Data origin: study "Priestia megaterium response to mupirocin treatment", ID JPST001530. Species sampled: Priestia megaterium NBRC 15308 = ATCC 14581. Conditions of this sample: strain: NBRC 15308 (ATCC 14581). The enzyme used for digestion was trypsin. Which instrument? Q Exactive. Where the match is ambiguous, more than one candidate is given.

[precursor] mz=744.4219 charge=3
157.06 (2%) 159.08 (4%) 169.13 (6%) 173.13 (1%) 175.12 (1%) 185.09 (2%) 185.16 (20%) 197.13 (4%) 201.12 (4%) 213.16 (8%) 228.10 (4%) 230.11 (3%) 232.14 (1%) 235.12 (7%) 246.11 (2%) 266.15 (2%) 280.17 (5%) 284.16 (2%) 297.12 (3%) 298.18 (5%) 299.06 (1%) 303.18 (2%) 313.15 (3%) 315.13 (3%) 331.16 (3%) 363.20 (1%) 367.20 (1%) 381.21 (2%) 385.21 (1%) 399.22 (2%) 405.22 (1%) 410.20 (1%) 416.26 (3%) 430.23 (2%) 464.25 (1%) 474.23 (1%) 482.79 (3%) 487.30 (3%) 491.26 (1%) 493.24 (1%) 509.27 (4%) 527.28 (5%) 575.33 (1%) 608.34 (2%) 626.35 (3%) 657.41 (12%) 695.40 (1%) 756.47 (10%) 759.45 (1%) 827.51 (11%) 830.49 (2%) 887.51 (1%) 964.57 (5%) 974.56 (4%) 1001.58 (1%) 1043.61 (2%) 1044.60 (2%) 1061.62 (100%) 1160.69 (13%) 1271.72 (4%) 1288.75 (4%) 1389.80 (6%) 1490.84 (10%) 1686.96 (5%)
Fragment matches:
1061.62  y11
185.16  a2
1160.69  y12
657.41  y7
827.51  y9
1490.84  y15
756.47  y8
213.16  b2
235.12  PH internal
169.13  PV-CO internal
1389.80  y14
527.28  b6-H2O
298.18  PVT internal
1686.96  y17
964.57  y10
280.17  PVT-H2O internal
1288.75  y13
197.13  PV internal
201.12  VT internal
228.10  TGS-H2O internal
159.08  TG internal
1271.72  y13-NH3
331.16  TTQ internal
313.15  TTQ-H2O internal
487.30  y5
416.26  y4
626.35  PVTTQV internal
230.11  TQ internal
482.79  y10²⁺
1044.60  y11-NH3
430.23  VTTQ internal
185.09  SP internal
303.18  y3
266.15  SPV-H2O internal
246.11  TGS internal
399.22  PVTT internal
284.16  SPV internal
175.12  y1
405.22  VPHA internal
887.51  y18²⁺
575.33  PHAVGI internal
232.14  y2
385.21  SPVT internal
695.40  y14²⁺
173.13  VT-CO internal
Potential peptides:
1) IVTGSSPVTTQVPHAVGIALAGR, near certain
PTMs: none | Formula: C98H167N29O30 | Precursor mass error: +0.2 ppm | Backbone bonds with an ion: 17 of 22 | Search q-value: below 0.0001 | Protein match: 2-oxoisovalerate dehydrogenase subunit alpha (bfmBAA, A0A0B6AK65) | Species: Priestia megaterium | Observed mass: 2230.244 Da